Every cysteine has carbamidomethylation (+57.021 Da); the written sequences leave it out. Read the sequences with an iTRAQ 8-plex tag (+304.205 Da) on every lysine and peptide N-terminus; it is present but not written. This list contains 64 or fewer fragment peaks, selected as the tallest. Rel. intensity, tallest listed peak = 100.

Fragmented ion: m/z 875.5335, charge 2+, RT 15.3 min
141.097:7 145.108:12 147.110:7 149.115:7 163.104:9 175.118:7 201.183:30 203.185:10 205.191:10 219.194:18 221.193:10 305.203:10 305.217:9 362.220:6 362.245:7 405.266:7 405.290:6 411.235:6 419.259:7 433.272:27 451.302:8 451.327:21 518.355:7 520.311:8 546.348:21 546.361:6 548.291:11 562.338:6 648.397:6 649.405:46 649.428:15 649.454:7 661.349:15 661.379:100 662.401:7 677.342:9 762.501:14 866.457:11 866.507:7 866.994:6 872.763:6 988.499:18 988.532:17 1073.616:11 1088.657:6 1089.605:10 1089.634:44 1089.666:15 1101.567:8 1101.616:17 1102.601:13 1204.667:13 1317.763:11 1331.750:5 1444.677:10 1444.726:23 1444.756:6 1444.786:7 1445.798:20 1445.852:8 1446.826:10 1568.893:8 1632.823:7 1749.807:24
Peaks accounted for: 451.327 is y1, 649.428 is y3, 762.501 is y4, 1089.634 is y7, 1204.667 is y8, 1317.763 is y9, 433.272 is b2, 546.361 is b3, 661.379 is b4, 988.532 is b7, 1101.616 is b8, 518.355 is a3, 1073.616 is a8, 866.507 is p-H2O++, 866.994 is p-NH3++
Proposed peptides:
#1 GAIDPTEIPTK | 0.99
Chemical formula: C64[13C]14H132N18[15N]2O24
Theoretical neutral mass: 1749.0134 Da
Error: +22.3 ppm
Share of listed intensity explained: 37%
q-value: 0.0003
Neutral mass: 1749.052 Da
Residues whose order the peaks leave open: G1-A2, P5-E7, P9-T10

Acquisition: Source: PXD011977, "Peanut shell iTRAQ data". The sample analysed here came from Arachis hypogaea. Sample details: run type: fraction series; material: shell; extract: high-pH reversed-phase peptide fraction; itraq channels: mixed treatment conditions. Protein digestion was performed with trypsin. The spectra were recorded on TripleTOF 5600.